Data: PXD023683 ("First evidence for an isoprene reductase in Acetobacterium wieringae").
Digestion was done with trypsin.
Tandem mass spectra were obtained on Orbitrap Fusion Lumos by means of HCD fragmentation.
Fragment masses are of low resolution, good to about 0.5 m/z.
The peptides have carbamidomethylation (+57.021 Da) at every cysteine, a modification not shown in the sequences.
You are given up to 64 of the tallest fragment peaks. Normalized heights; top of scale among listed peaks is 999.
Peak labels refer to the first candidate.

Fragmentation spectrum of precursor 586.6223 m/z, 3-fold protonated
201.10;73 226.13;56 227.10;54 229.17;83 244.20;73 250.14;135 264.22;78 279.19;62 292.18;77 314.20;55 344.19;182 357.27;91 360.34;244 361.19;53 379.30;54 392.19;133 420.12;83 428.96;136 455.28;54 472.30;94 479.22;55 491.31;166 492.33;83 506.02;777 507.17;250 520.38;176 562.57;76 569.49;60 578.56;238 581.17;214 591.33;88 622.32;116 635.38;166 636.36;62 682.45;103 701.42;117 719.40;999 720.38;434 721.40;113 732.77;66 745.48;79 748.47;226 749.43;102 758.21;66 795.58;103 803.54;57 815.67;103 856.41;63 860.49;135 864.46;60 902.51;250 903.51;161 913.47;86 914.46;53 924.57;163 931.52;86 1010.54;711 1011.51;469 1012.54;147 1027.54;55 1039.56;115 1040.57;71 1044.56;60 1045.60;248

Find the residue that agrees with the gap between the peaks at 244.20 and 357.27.
The gap is 113.07, which matches leucine or isoleucine (L/I), residue mass 113.08.

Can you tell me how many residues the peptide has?
Peptide length = 16 residues.

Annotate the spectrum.
y5: 491.31
y6 +M: 622.32
y7 +P: 719.40
y7++: 360.34
y8 +H: 856.41
y8++: 428.96
y9 +G: 913.47
y10 +P: 1010.54
y10++: 506.02
y11++ +I: 562.57
y14++ +IDY: 758.21
y15++ +D: 815.67
b2 +KD: 244.20
b3 +I: 357.27
b4 +D: 472.30
b5 +Y: 635.38
b6 +I: 748.47
b8 +PG: 902.51
b9 +H: 1039.56
b9++: 520.38
b2-H2O: 226.13
b4-NH3: 455.28
y13++ or y7-H2O: 701.42
b5 M+1: 636.36
y7 M+1: 720.38
b6 M+1: 749.43
b8 M+1: 903.51
y9 M+1: 914.46
y10 M+1: 1011.51
b9 M+1: 1040.57

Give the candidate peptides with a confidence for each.
1. KDIDYIPGHPMAGSEK (prob. 0.99)

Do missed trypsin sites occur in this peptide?
1: after K1.

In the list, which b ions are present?
b2, b3, b4, b5, b6, b8 and b9.

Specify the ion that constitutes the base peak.
Peak at m/z 719.40, assigned y7: the last 7 residues (PMAGSEK), charge 1+.

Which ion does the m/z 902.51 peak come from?
m/z: 902.51 | Ion: b8 | Description: the first 8 residues (KDIDYIPG), charge 1+